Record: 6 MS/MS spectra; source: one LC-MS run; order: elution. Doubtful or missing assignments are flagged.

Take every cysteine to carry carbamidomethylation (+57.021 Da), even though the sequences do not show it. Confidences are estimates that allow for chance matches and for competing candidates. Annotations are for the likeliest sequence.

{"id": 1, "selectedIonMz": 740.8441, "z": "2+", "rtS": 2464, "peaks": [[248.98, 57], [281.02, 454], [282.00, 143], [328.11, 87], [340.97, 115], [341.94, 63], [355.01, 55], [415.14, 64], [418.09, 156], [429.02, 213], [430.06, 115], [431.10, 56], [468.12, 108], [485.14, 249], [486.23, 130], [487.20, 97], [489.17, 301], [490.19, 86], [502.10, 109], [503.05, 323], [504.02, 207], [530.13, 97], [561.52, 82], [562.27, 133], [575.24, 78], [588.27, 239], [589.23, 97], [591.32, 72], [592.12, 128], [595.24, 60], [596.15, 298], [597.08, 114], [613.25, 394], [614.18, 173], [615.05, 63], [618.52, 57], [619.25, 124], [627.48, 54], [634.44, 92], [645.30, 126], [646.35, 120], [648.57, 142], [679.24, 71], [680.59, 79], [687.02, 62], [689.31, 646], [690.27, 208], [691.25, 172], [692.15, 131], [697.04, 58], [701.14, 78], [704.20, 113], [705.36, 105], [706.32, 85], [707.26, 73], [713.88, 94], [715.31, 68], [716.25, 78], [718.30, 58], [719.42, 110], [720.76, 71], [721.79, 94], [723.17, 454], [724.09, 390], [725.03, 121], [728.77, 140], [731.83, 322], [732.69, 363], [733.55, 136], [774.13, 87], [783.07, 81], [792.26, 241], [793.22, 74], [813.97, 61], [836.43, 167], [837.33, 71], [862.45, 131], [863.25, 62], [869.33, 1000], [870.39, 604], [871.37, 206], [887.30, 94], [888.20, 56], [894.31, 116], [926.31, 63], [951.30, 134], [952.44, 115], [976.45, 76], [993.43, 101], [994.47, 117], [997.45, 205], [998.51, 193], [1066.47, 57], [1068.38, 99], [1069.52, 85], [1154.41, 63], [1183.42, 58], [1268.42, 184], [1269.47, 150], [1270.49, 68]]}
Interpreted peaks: -
Putative IDs: no reliable match

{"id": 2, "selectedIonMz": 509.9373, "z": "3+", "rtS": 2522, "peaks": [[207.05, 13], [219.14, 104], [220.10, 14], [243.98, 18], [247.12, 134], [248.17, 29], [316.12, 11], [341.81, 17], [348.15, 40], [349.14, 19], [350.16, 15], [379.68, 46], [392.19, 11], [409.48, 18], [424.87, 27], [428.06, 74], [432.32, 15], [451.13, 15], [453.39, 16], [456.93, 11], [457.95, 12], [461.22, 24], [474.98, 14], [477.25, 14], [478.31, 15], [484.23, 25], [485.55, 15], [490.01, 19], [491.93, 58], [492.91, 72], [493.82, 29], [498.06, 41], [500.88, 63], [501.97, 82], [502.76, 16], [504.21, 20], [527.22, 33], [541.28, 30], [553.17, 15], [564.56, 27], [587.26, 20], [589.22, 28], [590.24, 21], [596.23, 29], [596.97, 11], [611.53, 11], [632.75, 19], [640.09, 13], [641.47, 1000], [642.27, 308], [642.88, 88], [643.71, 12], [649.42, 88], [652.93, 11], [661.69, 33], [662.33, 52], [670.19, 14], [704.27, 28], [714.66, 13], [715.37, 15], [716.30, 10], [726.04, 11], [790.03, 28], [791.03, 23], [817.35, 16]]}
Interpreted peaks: -
Putative IDs: no peptide assigned

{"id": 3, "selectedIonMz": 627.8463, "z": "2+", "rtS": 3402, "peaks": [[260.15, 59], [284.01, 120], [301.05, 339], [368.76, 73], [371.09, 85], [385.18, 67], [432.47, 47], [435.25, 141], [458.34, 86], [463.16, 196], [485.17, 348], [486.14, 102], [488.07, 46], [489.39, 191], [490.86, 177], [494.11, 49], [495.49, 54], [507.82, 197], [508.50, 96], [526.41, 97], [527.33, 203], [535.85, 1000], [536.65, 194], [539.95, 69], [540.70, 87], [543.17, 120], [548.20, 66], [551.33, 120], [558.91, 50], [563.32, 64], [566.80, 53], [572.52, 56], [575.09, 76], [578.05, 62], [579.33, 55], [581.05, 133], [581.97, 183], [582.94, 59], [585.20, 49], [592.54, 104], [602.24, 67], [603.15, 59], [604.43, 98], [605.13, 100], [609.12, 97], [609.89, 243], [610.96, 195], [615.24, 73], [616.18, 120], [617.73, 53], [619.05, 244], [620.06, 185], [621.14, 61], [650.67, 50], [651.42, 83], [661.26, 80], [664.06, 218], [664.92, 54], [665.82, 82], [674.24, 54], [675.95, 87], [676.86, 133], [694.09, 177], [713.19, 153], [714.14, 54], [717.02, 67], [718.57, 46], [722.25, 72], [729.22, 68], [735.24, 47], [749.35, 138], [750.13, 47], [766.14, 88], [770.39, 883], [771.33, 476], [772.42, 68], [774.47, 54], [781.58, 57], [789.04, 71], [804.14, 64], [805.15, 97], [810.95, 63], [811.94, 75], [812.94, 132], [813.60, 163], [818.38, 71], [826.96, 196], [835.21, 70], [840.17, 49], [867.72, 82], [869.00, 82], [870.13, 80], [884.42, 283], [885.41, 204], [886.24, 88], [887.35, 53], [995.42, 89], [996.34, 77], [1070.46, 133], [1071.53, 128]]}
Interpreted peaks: {"260.15": "y_2 +LK", "602.24": "y_5 +IND", "770.39": "y_7 +PA", "884.42": "y_8 +N", "1070.46": "y_9 +W", "535.85": "y_9 2+", "371.09": "b_3 +ALW", "485.17": "b_4 +N", "995.42": "b_9", "749.35": "b_7-NH3", "619.05": "parent-H2O 2+", "486.14": "b_4 isotope", "771.33": "y_7 isotope", "885.41": "y_8 isotope"}
Putative IDs: {"ALWNPAINDLK": 0.95}

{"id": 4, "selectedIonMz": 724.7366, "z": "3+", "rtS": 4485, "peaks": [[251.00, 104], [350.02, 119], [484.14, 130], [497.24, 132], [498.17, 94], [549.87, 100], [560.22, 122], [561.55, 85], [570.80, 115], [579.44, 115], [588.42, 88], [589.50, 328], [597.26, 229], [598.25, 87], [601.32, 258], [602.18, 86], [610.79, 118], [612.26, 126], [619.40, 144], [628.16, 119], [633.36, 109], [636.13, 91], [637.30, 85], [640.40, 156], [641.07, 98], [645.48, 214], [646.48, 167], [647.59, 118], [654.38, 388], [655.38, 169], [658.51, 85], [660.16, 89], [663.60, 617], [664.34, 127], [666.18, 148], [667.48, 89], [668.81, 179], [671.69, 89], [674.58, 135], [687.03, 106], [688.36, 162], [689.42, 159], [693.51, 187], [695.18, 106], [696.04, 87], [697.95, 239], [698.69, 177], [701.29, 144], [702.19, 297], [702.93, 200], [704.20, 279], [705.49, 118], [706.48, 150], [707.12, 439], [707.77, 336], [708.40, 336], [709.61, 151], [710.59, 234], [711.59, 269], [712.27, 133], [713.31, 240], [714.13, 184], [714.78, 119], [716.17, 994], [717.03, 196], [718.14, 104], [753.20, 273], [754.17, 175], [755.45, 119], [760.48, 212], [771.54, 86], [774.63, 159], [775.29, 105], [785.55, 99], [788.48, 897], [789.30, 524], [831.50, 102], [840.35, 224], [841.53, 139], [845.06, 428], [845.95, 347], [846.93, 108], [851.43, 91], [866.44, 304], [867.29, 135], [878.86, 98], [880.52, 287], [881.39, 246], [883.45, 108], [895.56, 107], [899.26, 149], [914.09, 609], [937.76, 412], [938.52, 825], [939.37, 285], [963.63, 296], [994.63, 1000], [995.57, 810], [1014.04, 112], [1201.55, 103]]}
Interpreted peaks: -
Putative IDs: unknown

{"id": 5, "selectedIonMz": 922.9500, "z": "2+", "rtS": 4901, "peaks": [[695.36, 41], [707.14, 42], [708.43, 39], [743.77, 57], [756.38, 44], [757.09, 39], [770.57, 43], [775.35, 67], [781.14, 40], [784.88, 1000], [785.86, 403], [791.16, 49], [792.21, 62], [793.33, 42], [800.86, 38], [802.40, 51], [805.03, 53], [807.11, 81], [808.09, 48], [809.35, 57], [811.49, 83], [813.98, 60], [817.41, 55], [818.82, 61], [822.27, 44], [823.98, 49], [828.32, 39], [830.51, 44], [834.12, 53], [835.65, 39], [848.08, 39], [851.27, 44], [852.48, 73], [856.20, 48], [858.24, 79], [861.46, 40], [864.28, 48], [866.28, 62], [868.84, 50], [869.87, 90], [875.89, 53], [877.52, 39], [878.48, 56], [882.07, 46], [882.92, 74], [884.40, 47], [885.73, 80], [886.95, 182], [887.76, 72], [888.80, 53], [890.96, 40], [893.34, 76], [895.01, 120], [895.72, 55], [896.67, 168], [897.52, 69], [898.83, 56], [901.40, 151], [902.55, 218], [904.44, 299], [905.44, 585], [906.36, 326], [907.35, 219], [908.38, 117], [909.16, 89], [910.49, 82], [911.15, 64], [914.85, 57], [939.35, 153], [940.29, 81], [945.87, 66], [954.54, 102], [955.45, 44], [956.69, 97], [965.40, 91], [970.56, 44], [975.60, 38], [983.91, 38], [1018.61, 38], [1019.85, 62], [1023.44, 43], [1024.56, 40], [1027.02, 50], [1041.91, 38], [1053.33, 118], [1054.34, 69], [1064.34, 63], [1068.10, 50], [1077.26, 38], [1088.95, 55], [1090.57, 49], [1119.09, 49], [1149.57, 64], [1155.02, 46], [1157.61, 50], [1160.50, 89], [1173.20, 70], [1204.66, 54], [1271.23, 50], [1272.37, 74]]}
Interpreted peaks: -
Putative IDs: unassigned

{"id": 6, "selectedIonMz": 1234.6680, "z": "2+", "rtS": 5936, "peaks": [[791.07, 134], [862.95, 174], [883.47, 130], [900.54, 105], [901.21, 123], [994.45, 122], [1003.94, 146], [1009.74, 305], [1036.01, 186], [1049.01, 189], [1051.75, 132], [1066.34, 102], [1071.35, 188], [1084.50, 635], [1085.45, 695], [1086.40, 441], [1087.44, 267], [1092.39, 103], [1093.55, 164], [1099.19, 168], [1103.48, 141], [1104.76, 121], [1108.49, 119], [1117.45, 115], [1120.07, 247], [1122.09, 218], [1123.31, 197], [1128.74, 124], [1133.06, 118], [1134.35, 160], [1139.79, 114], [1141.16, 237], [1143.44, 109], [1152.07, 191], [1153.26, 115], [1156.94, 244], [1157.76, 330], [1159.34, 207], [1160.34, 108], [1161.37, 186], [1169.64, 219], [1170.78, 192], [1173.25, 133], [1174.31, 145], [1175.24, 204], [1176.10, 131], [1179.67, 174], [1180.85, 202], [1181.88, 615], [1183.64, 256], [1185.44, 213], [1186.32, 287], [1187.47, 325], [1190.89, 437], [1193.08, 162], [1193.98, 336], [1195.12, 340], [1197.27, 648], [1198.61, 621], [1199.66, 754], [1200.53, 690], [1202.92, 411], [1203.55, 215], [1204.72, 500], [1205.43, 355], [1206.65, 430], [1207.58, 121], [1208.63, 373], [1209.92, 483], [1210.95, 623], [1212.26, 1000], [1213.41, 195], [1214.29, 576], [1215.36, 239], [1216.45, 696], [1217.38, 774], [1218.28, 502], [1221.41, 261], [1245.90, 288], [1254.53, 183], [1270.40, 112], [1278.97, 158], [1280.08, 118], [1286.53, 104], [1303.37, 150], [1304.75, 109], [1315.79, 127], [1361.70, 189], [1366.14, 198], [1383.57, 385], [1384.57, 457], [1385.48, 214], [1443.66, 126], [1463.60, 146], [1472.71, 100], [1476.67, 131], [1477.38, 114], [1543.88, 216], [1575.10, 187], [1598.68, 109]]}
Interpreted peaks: -
Putative IDs: unidentified

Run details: Digested with trypsin. The peptide ions were fragmented by CID. Fragment tolerance: 0.5 m/z.